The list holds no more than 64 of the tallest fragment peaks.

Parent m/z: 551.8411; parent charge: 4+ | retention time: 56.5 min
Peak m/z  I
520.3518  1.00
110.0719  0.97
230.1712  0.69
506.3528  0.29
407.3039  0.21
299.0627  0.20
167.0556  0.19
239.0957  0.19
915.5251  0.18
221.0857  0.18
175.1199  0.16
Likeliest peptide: [TMT6plex]-LLK[TMT6plex]PEHLNTGLELIR (90%)
Formula: C95[13C]8H176N24[15N]2O26
Theoretical neutral mass: 2203.3458 Da
Mass error: -4.8 ppm
Cleavages seen: 4 of 14
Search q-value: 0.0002
Source protein: Cullin-9 isoform X1 (cul9, A0AC58H3W0)
Position in protein: 2461-2475
Protein's organism: Danio rerio
Order not fixed by the main ion series: L1-K3, P4-E5, H6-L7, N8-I14
Ion assignments: H immonium at 110.0719 | y_1+ at 175.1199 | whole tag at 230.1712 | b_3++ at 407.3039 | b_5++ at 520.3518 | y_8+ at 915.5251

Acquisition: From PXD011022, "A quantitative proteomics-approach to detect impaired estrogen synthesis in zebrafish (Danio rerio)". The sample was prepared from Danio rerio. Sample conditions: material: testis; time: 21 days exposure. Digested with trypsin. Acquisition was done on Q Exactive.